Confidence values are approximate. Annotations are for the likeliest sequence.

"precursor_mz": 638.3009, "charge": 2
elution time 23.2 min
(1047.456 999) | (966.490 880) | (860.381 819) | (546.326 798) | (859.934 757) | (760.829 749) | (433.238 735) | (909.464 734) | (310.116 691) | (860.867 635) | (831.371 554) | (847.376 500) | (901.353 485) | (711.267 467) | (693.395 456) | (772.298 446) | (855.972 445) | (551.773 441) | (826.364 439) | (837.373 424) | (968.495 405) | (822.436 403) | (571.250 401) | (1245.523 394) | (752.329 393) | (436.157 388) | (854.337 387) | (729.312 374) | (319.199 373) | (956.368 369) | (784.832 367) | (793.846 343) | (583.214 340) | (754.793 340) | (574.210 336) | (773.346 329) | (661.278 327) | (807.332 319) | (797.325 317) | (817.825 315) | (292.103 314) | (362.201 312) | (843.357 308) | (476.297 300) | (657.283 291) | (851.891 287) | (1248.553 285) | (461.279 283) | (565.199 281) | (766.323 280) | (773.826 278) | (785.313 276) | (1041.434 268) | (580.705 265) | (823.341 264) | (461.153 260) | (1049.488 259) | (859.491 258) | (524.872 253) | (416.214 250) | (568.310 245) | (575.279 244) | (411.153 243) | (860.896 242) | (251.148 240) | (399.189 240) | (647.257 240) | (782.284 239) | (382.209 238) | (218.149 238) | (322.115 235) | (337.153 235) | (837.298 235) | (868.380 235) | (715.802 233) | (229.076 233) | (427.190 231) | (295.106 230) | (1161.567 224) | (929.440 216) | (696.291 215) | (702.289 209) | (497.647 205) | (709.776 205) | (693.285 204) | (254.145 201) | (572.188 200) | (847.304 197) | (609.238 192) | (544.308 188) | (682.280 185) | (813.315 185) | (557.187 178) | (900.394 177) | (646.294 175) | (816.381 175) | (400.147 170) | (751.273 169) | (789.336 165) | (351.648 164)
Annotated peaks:
218.15	y(2)
319.20	y(3)
433.24	y(4)
546.33	y(5)
693.40	y(6)
822.44	y(7)
909.46	y(8)
966.49	y(9)
310.12	b(3)
583.21	b(6)
843.36	b(8)
416.21	y(4)-NH3
292.10	b(3)-H2O
436.16	b(5)-H2O
565.20	b(6)-H2O
1041.43	b(10)-NH3
Likeliest peptide: GDHGSEFLNTAK, 0.99
PTMs: none | Explained intensity: 22% | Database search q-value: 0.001 | Observed mass: 1274.587 Da | Termini: one end was not made by the enzyme | Residues the ladder does not order: G1-H3, A11-K12

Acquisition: The analysed material came from Arabidopsis thaliana. The digest was prepared with trypsin. Tandem mass spectra were obtained on maXis.